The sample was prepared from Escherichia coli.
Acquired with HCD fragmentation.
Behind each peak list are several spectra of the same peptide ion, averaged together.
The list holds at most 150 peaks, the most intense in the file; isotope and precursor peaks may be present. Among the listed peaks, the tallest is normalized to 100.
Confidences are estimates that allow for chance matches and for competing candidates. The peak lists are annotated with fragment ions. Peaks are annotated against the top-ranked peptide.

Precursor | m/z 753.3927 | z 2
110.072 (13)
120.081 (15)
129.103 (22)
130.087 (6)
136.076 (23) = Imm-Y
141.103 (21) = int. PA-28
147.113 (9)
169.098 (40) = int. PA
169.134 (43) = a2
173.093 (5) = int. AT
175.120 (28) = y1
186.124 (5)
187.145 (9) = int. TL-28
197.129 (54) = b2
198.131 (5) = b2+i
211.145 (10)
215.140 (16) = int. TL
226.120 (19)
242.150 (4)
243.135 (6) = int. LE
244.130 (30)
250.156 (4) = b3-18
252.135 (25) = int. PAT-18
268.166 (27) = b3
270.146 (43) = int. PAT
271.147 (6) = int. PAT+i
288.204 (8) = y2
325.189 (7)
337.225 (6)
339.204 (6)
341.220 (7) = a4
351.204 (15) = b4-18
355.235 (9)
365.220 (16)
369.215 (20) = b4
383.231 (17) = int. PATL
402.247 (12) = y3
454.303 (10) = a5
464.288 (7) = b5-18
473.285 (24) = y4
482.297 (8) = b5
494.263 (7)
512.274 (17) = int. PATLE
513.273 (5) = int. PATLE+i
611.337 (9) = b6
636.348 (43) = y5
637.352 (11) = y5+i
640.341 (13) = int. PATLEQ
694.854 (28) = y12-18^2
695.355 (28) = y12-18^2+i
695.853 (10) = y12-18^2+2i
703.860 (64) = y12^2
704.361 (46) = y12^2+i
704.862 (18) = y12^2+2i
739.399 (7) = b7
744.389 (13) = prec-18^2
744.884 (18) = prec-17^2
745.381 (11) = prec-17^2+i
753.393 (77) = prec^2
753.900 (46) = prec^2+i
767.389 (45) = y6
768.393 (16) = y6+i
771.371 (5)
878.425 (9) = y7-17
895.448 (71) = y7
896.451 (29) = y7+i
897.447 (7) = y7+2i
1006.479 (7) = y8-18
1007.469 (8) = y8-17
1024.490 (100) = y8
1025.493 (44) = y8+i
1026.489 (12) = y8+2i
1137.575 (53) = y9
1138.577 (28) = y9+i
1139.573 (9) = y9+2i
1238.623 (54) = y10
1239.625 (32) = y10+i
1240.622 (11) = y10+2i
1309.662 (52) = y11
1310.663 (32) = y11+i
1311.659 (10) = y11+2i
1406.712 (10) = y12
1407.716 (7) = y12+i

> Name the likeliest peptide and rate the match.
VPATLEQMYANIR
Posterior probability: 0.99
Close rivals: none in contention

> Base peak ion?
m/z 1024.490 is identified as y8, representing the last 8 residues (EQMYANIR), charge 1+.